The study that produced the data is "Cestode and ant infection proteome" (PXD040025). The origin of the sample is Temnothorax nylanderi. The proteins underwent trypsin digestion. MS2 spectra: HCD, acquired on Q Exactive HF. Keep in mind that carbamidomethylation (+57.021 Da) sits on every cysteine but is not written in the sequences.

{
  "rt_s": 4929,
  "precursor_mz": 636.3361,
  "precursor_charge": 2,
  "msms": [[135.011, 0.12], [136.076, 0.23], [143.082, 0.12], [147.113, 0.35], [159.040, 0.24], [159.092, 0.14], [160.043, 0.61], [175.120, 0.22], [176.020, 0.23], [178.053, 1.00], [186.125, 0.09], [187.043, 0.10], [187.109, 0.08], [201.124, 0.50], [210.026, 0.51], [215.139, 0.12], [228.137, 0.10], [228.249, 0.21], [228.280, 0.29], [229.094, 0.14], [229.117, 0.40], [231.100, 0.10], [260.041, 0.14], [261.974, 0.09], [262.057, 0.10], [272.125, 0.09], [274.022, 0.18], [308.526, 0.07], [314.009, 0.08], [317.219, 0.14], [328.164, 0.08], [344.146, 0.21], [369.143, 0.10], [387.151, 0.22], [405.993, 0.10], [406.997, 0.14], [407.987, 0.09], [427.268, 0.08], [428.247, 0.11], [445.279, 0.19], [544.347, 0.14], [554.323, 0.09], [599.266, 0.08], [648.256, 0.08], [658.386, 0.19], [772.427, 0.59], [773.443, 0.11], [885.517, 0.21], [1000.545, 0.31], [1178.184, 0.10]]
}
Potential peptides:
1) [+43.0058]-DLDINNVQGLK (highly likely)
Modified residues: carbamylation on the N-terminus; Formula: C53H90N16O20; Monoisotopic mass: 1270.6517 Da; Mass error: +4.6 ppm; Intensity explained: 30%; Cleavages seen: 9 of 10; Order taken from the database: G9-L10
Peak assignments: 147.11 [y_1], 159.04 [b_1], 272.13 [b_2], 317.22 [y_3], 328.16 [internal-NNV], 369.14 [b_3-H2O], 387.15 [b_3], 427.27 [y_4-H2O], 428.25 [y_4-NH3], 445.28 [y_4], 544.35 [y_5], 658.39 [y_6], 772.43 [y_7], 885.52 [y_8], 1000.55 [y_9]